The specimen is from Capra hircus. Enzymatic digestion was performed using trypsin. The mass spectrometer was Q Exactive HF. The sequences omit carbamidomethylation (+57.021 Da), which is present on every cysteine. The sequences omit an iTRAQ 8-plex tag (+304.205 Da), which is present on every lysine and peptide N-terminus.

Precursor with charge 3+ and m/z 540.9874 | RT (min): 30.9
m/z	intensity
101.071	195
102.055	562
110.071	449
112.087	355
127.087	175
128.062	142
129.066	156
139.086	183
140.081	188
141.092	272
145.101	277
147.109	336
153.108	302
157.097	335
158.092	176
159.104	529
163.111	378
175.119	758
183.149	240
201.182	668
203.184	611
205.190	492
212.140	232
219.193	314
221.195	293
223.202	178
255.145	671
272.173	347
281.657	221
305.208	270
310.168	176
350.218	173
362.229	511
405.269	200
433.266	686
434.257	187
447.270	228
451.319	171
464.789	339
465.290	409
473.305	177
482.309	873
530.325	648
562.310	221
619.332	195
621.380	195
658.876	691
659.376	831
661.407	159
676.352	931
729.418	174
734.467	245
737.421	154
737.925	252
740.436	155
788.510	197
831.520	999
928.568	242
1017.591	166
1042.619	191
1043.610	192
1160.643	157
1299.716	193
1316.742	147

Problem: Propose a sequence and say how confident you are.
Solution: GAEGGPPLRPLPR (99%)

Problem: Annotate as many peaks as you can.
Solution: 175.12 = y1; 272.17 = y2; 482.31 = y4; 473.31 = y8²⁺; 530.33 = y10²⁺; 362.23 = b1; 433.27 = b2; 562.31 = b3; 619.33 = b4; 676.35 = b5; 158.09 = y1-NH3; 255.15 = y2-NH3; 465.29 = y4-NH3; 621.38 = y5-NH3; 734.47 = y6-NH3; 831.52 = y7-NH3; 928.57 = y8-NH3; 464.79 = y8-NH3²⁺; 1042.62 = y10-NH3; 405.27 = a2; 102.06 = imm E; 112.09 = imm R-NH3

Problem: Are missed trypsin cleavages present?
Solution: No, none.

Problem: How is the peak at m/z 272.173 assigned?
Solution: The signal at m/z 272.173 corresponds to y2, namely the last 2 residues (PR), charge 1+.